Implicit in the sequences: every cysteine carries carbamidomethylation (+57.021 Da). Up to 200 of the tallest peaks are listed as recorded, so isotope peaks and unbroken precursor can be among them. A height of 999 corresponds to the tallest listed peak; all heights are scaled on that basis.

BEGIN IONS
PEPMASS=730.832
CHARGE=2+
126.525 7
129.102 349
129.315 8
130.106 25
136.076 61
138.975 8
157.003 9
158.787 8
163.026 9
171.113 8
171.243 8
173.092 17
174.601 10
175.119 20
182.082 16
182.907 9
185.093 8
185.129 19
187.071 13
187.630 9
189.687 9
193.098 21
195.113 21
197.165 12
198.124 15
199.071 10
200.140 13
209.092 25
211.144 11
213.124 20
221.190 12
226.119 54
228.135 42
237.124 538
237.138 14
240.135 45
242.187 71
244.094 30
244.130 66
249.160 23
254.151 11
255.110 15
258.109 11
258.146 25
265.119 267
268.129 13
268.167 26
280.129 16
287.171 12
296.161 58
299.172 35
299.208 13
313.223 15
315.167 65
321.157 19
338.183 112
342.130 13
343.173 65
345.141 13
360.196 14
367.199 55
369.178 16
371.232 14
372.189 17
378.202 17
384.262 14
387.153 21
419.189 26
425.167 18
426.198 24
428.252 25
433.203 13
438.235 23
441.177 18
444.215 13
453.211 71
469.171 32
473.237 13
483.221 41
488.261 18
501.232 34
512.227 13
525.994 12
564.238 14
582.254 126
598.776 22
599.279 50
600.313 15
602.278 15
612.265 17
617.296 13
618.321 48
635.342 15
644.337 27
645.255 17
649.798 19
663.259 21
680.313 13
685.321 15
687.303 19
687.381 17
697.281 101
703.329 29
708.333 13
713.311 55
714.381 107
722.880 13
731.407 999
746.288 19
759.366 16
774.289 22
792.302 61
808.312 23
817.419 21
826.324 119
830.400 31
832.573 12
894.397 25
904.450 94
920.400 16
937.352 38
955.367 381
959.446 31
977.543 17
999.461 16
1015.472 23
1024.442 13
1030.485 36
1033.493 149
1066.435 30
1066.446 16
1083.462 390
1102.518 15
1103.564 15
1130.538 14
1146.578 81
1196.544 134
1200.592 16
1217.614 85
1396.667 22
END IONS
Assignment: TYLKEEDEDRY
Posterior probability: 0.99
Mods: none | Formula: C63H93N15O25 | Theoretical neutral mass: 1459.6467 Da | Explained intensity: 40% | Bonds covered: 10 of 10 | Protein: Large ribosomal subunit protein uL18 (rpl-5, P49405) | Residues: 208-218 | Species: Caenorhabditis elegans | Cleavage: one end was not made by the enzyme
Assigned peaks: 182.082 y1, 338.183 y2, 453.211 y3, 582.254 y4, 697.281 y5, 826.324 y6, 955.367 y7, 1083.462 y8, 1196.544 y9, 598.776 y9^2+, 680.313 y10^2+, 265.119 b2, 378.202 b3, 635.342 b5, 321.157 y2-17, 564.238 y4-18, 808.312 y6-18, 937.352 y7-18, 1066.435 y8-17, 360.196 b3-18, 618.321 b5-17, 237.124 a2, 240.135 internal-KE-18, 242.187 internal-LK, 258.146 internal-KE, 371.232 internal-LKE, 136.076 imm(Y)

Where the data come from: Material from Caenorhabditis elegans was analysed. The sample: strain: syp-4::ha(ie29); gfp::cosa-1(meIs8); genotype: HA-tagged SYP-4, GFP-tagged COSA-1; material: meiotic nuclei from germline; time: young adult (48 hours after L1); medium: peptone-enriched nematode growth medium with E. coli OP50; treatment: bait: anti-HA antibody (SYP-4::HA); extract: anti-HA immunoprecipitation, in-gel digestion. Digest: chymotrypsin.